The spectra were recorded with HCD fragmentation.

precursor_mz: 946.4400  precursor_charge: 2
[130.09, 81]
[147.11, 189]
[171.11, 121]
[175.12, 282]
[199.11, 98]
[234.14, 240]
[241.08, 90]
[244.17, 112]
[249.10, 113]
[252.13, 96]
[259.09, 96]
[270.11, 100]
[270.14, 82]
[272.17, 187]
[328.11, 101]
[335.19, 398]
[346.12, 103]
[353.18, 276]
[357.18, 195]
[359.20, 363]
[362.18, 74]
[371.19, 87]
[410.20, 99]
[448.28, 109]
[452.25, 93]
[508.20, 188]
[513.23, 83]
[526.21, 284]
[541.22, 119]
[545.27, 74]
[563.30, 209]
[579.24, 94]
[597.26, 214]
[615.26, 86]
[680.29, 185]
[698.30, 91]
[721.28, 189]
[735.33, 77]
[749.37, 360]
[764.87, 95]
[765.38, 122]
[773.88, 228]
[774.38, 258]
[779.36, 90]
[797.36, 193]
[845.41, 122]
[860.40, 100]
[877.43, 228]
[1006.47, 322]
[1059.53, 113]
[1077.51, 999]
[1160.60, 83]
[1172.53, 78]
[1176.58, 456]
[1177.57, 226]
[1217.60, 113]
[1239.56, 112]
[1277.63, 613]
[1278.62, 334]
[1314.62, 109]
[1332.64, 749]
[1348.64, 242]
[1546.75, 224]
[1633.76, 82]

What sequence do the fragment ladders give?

Precursor record: m/z 946.4400 | charge 2+ | neutral mass 1890.865 Da.

Stepping through the y ions from the C-terminus, beginning from water plus a proton (19.018):
y1 147.11: +128.09 = K
y2 234.14: +87.03 = S
y3 335.19: +101.05 = T
y4 448.28: +113.09 = L/I
y5 563.30: +115.02 = D
y? 749.37: +186.07 = possibly W, or A + D, or E + G (order not shown)
y? 877.43: +128.06 = Q
y? 1006.47: +129.04 = E
y? 1077.51: +71.04 = A
y? 1176.58: +99.07 = V
y? 1277.63: +101.05 = T
y? 1546.75: +269.12 = a gap (residues unknown)
From the last y ion to the intact peptide (MH+): 345.12 = a gap (residues unknown)

The b ions, taken from the N-terminus, build up from a proton (1.007):
b2 259.09: +258.08 = a mass that would fit E + E
b3 346.12: +87.03 = S
b? 615.26: +269.14 = a gap (residues unknown)

Result: [gap 258.08]S[gap 269.14]TVAEQ[gap 186.07]DLTSK, incomplete where a mass is shown. Any L could be I.

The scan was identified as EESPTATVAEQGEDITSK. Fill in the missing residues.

258.08 Da is EE, whose residues add up to 258.085.
269.14 Da is PTA, whose residues add up to 269.138.
186.07 Da is GE, whose residues add up to 186.064.
Calculated mass 1890.869 Da; observed 1890.865 Da.

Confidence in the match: 0.99
Annotation: y1-NH3 (130.09) | y1 (147.11) | int. VA (171.11) | int. PT (199.11) | y2 (234.14) | b2-H2O (241.08) | int. PTA-H2O (252.13) | b2 (259.09) | int. PTA (270.14) | b3-H2O (328.11) | y3 (335.19) | b3 (346.12) | int. SPTA (357.18) | int. PTAT (371.19) | y4 (448.28) | b5-H2O (526.21) | y5 (563.30) | b6-H2O (597.26) | b6 (615.26) | b7-H2O (698.30) | y7 (749.37) | y15-H2O^2 (764.87) | y15-NH3^2 (765.38) | y15^2 (773.88) | y15^2+i (774.38) | b8-H2O (797.36) | y8-NH3 (860.40) | y8 (877.43) | y9 (1006.47) | y10 (1077.51) | y11 (1176.58) | y12 (1277.63) | y13 (1348.64) | y15 (1546.75)